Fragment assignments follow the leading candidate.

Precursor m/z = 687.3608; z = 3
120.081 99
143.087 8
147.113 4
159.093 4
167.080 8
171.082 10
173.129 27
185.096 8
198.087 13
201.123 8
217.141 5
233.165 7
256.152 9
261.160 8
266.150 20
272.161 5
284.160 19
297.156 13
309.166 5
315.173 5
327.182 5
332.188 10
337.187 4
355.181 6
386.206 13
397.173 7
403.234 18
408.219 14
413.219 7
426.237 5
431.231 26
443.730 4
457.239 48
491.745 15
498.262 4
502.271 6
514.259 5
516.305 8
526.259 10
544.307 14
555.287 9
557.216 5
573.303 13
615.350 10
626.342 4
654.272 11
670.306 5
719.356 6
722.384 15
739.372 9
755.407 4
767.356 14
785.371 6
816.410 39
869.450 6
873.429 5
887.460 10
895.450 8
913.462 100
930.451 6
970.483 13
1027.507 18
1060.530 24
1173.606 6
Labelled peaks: immonium F = 120.08, y1+ = 147.11, TV-CO internal = 173.13, b2-H2O+ = 198.09, TV internal = 201.12, FI-CO internal = 233.17, FI internal = 261.16, PSV-H2O internal = 266.15, TVA internal = 272.16, PSV internal = 284.16, b3-H2O+ = 297.16, b4+ = 386.21, PPSD internal = 397.17, PSVF internal = 431.23, b5+ = 457.24, PSDEQ internal = 557.22, PPSDEQ internal = 654.27, PSDEQL internal = 670.31, y6+ = 719.36, b8-H2O+ = 722.38, y7+ = 816.41, b9-H2O+ = 869.45, b9+ = 887.46, y8-H2O+ = 895.45, y8+ = 913.46, y9+ = 1060.53, y10+ = 1173.61
Match: [+57.0215]-GTVAAPSVFIFPPSDEQLK
Confidence: 40%
Also possible: anything else [60%]

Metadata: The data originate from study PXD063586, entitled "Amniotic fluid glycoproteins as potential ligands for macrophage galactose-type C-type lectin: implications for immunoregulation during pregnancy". The sample was sourced from Homo sapiens. The sample: material: amniotic fluid. Cleavage enzyme: trypsin. These spectra were measured on Orbitrap Exploris 480.